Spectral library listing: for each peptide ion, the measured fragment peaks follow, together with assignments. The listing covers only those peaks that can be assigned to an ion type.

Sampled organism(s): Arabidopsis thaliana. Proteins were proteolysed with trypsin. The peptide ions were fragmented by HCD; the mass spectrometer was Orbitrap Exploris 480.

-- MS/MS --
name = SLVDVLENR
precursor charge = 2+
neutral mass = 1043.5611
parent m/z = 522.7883
       MZ        RA Annotation
 158.0929       1.6    y1-NH3
 173.1290     100.0        a2
 175.1194       6.8        y1
 185.1651       3.5 internal-LV-CO
 187.1083       4.5 internal-VD-CO
 201.1240      57.9        b2
 213.1606       2.1 internal-LV
 215.1034       7.3 internal-VD
 215.1404       1.1 internal-LE-CO
 243.1343       1.1 internal-LE
 272.1368       3.9    y2-NH3
 289.1627      13.0        y2
 300.1927       4.2        b3
 314.1722       4.0 internal-VDV
 328.1877       1.7 internal-LVD
 397.2085       3.9    b4-H2O
 400.1935       1.5    y3-H2O
 401.1786       2.9    y3-NH3
 415.2195       4.8        b4
 418.2056      10.5        y3
 514.2626       1.8    y4-NH3
 531.2897      28.5        y4
 630.3586      38.2        y5
 728.3633       3.1    y6-NH3
 745.3859      76.9        y6
 844.4554      60.4        y7
Probability correct: 0.99

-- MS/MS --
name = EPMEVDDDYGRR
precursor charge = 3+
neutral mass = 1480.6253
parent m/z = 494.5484
       MZ        RA Annotation
 136.0760      17.3 Y immonium
 175.1198      30.2        y1
 209.0928      67.9    b2-H2O
 233.0963      14.9 internal-ME-CO
 261.0908      41.3 internal-ME
 276.1569      99.3     y4^2+
 333.6708      48.7     y5^2+
 340.1335      55.4    b3-H2O
 371.2159      13.3    y3-NH3
 391.1848      66.1     y6^2+
 440.1853       7.5 y7-NH3^2+
 448.6981      62.1     y7^2+
 498.2313     100.0     y8^2+
 551.3065      12.8        y4
 553.7459      38.3 y9-H2O^2+
 562.7532      81.9     y9^2+
 628.2750      77.3    y10^2+
 649.3105       9.5    y5-NH3
 879.3615      10.8    y7-NH3
Probability correct: 0.99

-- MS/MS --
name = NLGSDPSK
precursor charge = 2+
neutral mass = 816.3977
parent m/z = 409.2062
       MZ        RA Annotation
 129.1028      20.7    y1-H2O
 130.0867      11.8    y1-NH3
 147.1133      27.7        y1
 185.0933       6.9 internal-PS
 200.1400      93.0        a2
 211.1080       5.0    b2-NH3
 228.1349       9.5        b2
 234.1458      10.1        y2
 313.1877       9.1    y3-H2O
 331.1986     100.0        y3
 533.2563       9.1        y5
 572.2685       7.1    y6-H2O
 590.2793      77.9        y6
 703.3622       7.1        y7
Probability correct: 0.99